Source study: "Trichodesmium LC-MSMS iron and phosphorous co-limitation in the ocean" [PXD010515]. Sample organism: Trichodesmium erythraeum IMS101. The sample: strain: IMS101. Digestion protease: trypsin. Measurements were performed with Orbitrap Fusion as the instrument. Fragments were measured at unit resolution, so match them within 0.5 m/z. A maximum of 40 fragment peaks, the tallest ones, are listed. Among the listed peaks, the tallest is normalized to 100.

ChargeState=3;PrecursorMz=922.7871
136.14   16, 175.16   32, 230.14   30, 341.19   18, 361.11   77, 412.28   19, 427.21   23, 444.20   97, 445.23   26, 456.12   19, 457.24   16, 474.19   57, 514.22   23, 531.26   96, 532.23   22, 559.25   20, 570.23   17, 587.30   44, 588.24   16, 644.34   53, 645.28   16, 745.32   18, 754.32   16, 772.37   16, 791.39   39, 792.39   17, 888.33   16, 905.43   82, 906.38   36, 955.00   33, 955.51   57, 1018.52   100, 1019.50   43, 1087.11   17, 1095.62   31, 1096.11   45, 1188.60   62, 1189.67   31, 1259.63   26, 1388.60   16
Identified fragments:
m/z 175.16: y1
m/z 444.20: y4
m/z 531.26: y5
m/z 644.34: y6
m/z 791.39: y7
m/z 905.43: y8
m/z 1018.52: y9
m/z 1188.60: y11
m/z 1259.63: y12
m/z 1388.60: y13
m/z 955.00: y19++
m/z 230.14: b2
m/z 361.11: b3
m/z 474.19: b4
m/z 587.30: b5
m/z 427.21: y4-NH3
m/z 514.22: y5-NH3
m/z 888.33: y8-NH3
m/z 456.12: b4-H2O
m/z 570.23: b5-NH3
m/z 745.32: b15-H2O++
m/z 559.25: a5
m/z 754.32: b15++ or b7-NH3
m/z 445.23: y4 M+1
m/z 532.23: y5 M+1
m/z 588.24: b5 M+1
m/z 645.28: y6 M+1
m/z 792.39: y7 M+1
m/z 906.38: y8 M+1
m/z 1019.50: y9 M+1
m/z 1189.67: y11 M+1
Best match: NDMLILASSGTGAM[Oxidation]EAGIINFLSPGDR (prob. 0.99)
Modified residues: oxidation on M14
Chemical formula: C117H192N32O41S2
Precursor error: +1.1 ppm
Taxon: Trichodesmium erythraeum
Measured neutral mass: 2765.339 Da
Order not shown by the fragments: N1-D2, L6-S8, S9-M14, G17-I18, P24-D26